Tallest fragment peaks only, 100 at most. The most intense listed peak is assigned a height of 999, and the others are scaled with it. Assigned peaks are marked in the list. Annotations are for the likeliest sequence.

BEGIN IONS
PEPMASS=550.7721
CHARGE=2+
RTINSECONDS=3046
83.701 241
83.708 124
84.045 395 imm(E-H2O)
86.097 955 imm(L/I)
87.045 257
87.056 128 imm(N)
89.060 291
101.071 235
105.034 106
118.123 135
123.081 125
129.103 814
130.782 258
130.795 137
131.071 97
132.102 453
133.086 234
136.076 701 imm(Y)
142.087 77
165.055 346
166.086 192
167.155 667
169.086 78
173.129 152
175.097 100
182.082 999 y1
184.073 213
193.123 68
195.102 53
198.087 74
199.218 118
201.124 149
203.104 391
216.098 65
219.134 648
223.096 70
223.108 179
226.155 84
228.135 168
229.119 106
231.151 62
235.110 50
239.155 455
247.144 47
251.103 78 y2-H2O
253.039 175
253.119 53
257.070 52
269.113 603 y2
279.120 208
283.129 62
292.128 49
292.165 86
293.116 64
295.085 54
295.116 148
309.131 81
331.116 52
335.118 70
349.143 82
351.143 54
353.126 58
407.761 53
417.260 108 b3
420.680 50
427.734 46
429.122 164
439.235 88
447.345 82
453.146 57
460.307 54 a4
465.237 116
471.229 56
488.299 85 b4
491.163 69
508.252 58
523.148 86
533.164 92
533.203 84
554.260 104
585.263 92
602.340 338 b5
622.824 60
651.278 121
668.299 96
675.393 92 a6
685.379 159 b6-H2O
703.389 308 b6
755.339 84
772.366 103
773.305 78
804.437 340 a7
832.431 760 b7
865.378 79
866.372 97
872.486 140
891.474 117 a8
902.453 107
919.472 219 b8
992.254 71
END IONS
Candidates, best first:
1) RIFANTESY (confident)
Modifications: none; Elemental formula: C49H73N13O16; Calculated mass: 1099.5298 Da; Error: -0.2 ppm; Matched intensity: 35%; Cleavages seen: 6 of 8; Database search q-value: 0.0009; Precursor neutral mass: 1099.530 Da; Residues the ladder does not order: R1-F3

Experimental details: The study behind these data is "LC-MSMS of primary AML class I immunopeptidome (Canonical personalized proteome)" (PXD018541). Biological source: Homo sapiens. Conditions of this sample: material: leukemic blasts; clinical group: acute myeloid leukemia; extract: MHC class I peptides. Keep in mind that nobody digested this sample with a protease before measuring it. These spectra were measured on Q Exactive HF.